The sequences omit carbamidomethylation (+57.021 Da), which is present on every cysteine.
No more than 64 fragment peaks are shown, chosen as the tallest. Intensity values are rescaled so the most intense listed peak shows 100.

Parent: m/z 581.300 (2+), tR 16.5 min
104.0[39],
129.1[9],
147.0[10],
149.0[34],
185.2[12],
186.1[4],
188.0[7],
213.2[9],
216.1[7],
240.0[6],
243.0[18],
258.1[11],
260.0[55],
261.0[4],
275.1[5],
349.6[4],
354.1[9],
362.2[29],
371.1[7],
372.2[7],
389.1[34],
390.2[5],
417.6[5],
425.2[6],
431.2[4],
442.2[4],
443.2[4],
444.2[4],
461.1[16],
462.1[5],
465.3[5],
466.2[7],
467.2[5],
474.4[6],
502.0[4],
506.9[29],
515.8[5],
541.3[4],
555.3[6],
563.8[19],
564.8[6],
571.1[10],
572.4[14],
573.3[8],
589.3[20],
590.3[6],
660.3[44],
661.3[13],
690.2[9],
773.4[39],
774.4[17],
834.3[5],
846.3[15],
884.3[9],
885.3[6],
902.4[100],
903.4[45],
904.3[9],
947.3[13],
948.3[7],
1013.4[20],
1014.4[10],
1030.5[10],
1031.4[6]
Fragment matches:
  589.3 y6
  660.3 y7 +A
  773.4 y8 +L
  902.4 y9 +E
  260.0 b2 +MQ
  185.2 y2-H2O
  243.0 b2-NH3
  555.3 b5-H2O
  884.3 b8-H2O
  1013.4 b10-NH3
  389.1 b3 or y4
  1030.5 y10 or b10
  572.4 precursor-H2O^2
  590.3 y6 isotope
  661.3 y7 isotope
  774.4 y8 isotope
  903.4 y9 isotope
  1014.4 b10-NH3 isotope
Match: MQELALSEGAL [likely, 70%]; alternatively MEEAEQLALK [long shot, 15%]
Different peptides fit this precursor.
Observed mass: 1160.585 Da

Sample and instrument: Taxonomy: Homo sapiens. Digestion of the proteins employed trypsin. Tandem mass spectra were obtained on Orbitrap Fusion Lumos. Expect fragment mass errors of up to 0.5 m/z.